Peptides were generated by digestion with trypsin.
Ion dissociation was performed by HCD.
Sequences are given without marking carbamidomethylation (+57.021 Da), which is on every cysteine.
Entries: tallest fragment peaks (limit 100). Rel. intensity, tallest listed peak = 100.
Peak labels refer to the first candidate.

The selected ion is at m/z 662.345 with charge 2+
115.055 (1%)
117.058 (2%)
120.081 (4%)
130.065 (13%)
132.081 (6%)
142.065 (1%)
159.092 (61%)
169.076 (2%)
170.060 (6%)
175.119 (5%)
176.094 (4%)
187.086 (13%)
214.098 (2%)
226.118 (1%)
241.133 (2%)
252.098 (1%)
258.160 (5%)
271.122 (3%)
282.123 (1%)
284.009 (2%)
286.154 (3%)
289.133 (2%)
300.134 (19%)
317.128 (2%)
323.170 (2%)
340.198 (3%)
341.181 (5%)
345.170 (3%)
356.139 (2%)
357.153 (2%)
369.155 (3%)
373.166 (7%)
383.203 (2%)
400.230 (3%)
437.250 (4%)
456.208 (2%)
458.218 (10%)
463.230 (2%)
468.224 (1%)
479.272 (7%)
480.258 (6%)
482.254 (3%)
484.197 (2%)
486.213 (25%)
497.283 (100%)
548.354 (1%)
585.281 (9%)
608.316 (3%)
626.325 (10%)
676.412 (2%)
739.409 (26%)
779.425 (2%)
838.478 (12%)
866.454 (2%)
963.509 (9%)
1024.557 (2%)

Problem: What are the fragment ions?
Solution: {"497.283": "y5", "159.092": "immonium W", "739.409": "y7", "486.213": "b3", "300.134": "b2", "838.478": "y8", "626.325": "y6", "458.218": "a3", "585.281": "b4", "373.166": "internal WW", "480.258": "y5-NH3", "175.119": "y1", "286.154": "y3-NH3", "400.230": "y4", "345.170": "internal WW-CO", "608.316": "y6-H2O", "383.203": "y4-NH3", "1024.557": "y9", "323.170": "internal PPGA", "282.123": "b2-H2O", "226.118": "internal PGA"}

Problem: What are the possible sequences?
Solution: (ac)-AWWVLEPPGAR
Reliability: 99%

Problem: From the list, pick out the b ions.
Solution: b2, b3 and b4.

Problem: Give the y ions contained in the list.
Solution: y1, y4, y5, y6, y7, y8 and y9.

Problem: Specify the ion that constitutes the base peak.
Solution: Identity of m/z 497.283: y5 - the last 5 residues (PPGAR), charge 1+.

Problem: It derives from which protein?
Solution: Baculoviral IAP repeat-containing protein 7 (BIRC7, Q96CA5), residues 227 to 237.